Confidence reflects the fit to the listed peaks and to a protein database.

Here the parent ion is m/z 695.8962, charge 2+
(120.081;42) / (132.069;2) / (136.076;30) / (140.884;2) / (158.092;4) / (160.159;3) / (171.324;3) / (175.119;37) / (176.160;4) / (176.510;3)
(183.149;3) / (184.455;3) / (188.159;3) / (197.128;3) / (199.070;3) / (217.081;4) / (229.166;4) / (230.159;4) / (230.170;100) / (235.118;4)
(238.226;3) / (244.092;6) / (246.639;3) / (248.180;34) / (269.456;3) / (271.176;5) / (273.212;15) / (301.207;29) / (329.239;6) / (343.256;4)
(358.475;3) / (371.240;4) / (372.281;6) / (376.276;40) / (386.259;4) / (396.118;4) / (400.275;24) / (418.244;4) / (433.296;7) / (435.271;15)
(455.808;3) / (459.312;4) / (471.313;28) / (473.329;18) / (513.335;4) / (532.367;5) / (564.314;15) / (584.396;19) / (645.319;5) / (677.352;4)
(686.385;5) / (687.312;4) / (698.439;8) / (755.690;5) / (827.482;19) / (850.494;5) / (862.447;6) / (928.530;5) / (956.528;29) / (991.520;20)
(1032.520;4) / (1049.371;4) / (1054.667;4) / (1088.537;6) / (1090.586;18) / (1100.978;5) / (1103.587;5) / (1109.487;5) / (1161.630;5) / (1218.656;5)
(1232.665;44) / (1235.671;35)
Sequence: (tmt)-AVALNEEFLR
Conf.: 99%
PTMs: a TMT 6/10/11-plex tag on the N-terminus; Molecular formula: C60[13C]4H104N15[15N]O18; Monoisotopic mass: 1389.7819 Da; Precursor mass error: -2.9 ppm; Explained intensity: 55%; Cleavages seen: 9 of 9; Protein: Desmoglein-2 (DSG2, Q14126); Specificity: one end was not made by the enzyme; Residues the ladder does not order: none
Ions assigned: 120.081: imm F | 158.092: y1-NH3 | 175.119: y1 | 230.170: tag ion | 244.092: int NE | 271.176: y2-NH3 | 273.212: a1 | 301.207: b1 | 372.281: a2 | 400.275: b2 | 418.244: y3-NH3 | 435.271: y3 | 471.313: b3 | 564.314: y4 | 584.396: b4 | 698.439: b5 | 827.482: b6 | 928.530: a7 | 956.528: b7 | 991.520: y8 | 1090.586: y9 | 1103.587: b8

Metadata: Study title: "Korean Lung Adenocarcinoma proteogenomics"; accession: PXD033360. In terms of species, the sample is from Homo sapiens. The sample: material: lung tissue; clinical group: never-smoker lung adenocarcinoma without EGFR or ALK alteration; extract: tryptic peptides, high-pH reversed-phase fraction, global proteome; fraction: 12. The protease used was trypsin. Acquisition details: instrument Q Exactive, fragmentation HCD.